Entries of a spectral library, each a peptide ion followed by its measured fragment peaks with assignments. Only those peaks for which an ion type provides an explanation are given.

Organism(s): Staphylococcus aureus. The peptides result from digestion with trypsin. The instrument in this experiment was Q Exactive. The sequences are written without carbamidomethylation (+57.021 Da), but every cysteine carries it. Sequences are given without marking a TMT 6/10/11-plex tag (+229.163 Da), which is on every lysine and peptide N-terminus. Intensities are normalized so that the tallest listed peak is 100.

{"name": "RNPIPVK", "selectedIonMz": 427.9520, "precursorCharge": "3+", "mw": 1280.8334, "ms2": [[682.456, 100, "a4"], [572.397, 80, "y3"], [483.288, 39, "b2-NH3"], [376.276, 30, "y1"], [597.367, 28, "b3"], [230.170, 27, "whole tag"], [500.314, 21, "b2"], [472.320, 18, "a2"], [710.451, 16, "b4"], [475.344, 14, "y2"], [386.272, 13, "b1"], [580.341, 6, "b3-NH3"], [807.504, 5, "b5"], [169.134, 4, "internal PV-CO"], [693.425, 3, "b4-NH3"], [569.372, 3, "a3"], [878.577, 3, "a6"], [782.534, 3, "y5"], [906.572, 2, "b6"], [685.481, 1, "y4"], [197.129, 1, "internal PV"]]}
Confidence: confident, 99%

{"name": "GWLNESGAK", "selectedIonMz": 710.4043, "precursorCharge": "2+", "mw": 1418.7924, "ms2": [[230.170, 100, "whole tag"], [473.271, 65, "b2"], [591.366, 58, "y4"], [834.451, 57, "y6"], [287.192, 46, "b1"], [829.440, 41, "b5"], [445.276, 41, "a2"], [586.355, 40, "b3"], [947.535, 40, "y7"], [376.276, 37, "y1"], [700.398, 37, "b4"], [504.334, 32, "y3"], [720.409, 23, "y5"], [1044.531, 22, "b8"], [973.494, 20, "b7"], [916.472, 20, "b6"], [801.445, 19, "a5"], [558.359, 16, "a3"], [447.313, 14, "y2"], [1133.615, 14, "y8"], [259.197, 11, "a1"], [1016.536, 10, "a8"], [817.423, 8, "y6-NH3"], [672.403, 6, "a4"], [888.478, 5, "a6"], [159.092, 5, "imm. W"], [573.355, 3, "y4-H2O"], [929.522, 2, "y7-H2O"], [945.503, 2, "a7"], [955.485, 2, "b7-H2O"]]}
Confidence: confident, 99%

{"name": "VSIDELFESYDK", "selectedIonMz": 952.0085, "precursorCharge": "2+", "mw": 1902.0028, "ms2": [[230.170, 100, "whole tag"], [376.275, 79, "y1"], [644.381, 59, "b4"], [773.423, 41, "b5"], [329.238, 37, "b1"], [416.270, 32, "b2"], [301.243, 27, "a1"], [741.396, 26, "y4"], [886.507, 26, "b6"], [1017.508, 23, "y6"], [1527.739, 19, "b11"], [1574.779, 18, "y11"], [1162.618, 18, "b8"], [1259.634, 18, "y8"], [870.440, 16, "y5"], [1033.576, 16, "b7"], [491.302, 14, "y2"], [1130.591, 13, "y7"], [1374.661, 12, "y9"], [654.365, 12, "y3"], [529.354, 12, "b3"], [1249.651, 8, "b9"], [501.359, 8, "a3"], [745.429, 8, "a5"], [858.511, 7, "a6"], [1487.745, 5, "y10"], [1241.625, 5, "y8-H2O"], [1005.580, 4, "a7"], [388.276, 4, "a2"], [120.081, 3, "imm. F"], [852.429, 3, "y5-H2O"], [511.343, 3, "b3-H2O"], [1394.706, 3, "b10-H2O"], [358.160, 3, "internal IDE"], [1231.633, 3, "b9-H2O"], [445.192, 3, "internal SIDE"], [1556.764, 3, "y11-H2O"], [1134.620, 2, "a8"], [245.077, 2, "internal DE"], [398.259, 2, "b2-H2O"], [136.075, 2, "imm. Y"]]}
Confidence: confident, 99%

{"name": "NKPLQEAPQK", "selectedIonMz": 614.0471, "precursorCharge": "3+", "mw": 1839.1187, "ms2": [[601.387, 100, "y3"], [1168.710, 74, "b6"], [230.170, 47, "whole tag"], [1239.745, 42, "b7"], [1039.667, 38, "b5"], [701.471, 33, "b2"], [376.276, 29, "y1"], [672.424, 26, "y4"], [1140.715, 23, "a6"], [911.608, 23, "b4"], [673.476, 22, "a2"], [883.613, 20, "a4"], [1011.672, 15, "a5"], [504.335, 15, "y2"], [1211.752, 13, "a7"], [1139.662, 13, "y8"], [801.467, 12, "y5"], [344.213, 10, "b1"], [584.359, 8, "y3-NH3"], [929.526, 6, "y6"], [1496.921, 5, "y9"], [798.524, 4, "b3"], [226.119, 4, "internal PQ"], [487.308, 4, "y2-NH3"], [912.501, 4, "y6-NH3"], [1151.685, 4, "b6-NH3"], [316.218, 3, "a1"], [608.043, 3, "parent-H2O+++"], [783.456, 3, "y5-H2O"], [1222.720, 3, "b7-NH3"], [1042.609, 3, "y7"], [1464.858, 3, "b9"], [101.071, 2, "imm. Q"], [770.529, 2, "a3"], [1336.801, 2, "b8"], [339.202, 2, "internal PLQ"], [539.283, 2, "internal PLQEA"]]}
Confidence: confident, 99%

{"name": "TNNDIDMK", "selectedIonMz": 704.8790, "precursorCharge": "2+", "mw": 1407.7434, "ms2": [[230.170, 100, "whole tag"], [507.316, 94, "y2"], [902.441, 73, "b6"], [674.330, 72, "b4"], [735.427, 33, "y4"], [696.364, 31, "parent-NH3++"], [376.276, 30, "y1"], [622.343, 27, "y3"], [331.218, 19, "b1"], [787.415, 16, "b5"], [1078.541, 15, "y7"], [695.873, 13, "parent-H2O++"], [445.261, 12, "b2"], [1033.481, 11, "b7"], [850.455, 10, "y5"], [303.223, 9, "a1"], [964.498, 8, "y6"], [559.305, 7, "b3"], [885.414, 6, "b6-NH3"], [531.307, 5, "a3"], [1061.516, 4, "y7-NH3"], [759.419, 4, "a5"], [657.305, 4, "b4-NH3"], [417.267, 4, "a2"], [947.472, 3, "y6-NH3"], [884.428, 3, "b6-H2O"]]}
Confidence: confident, 99%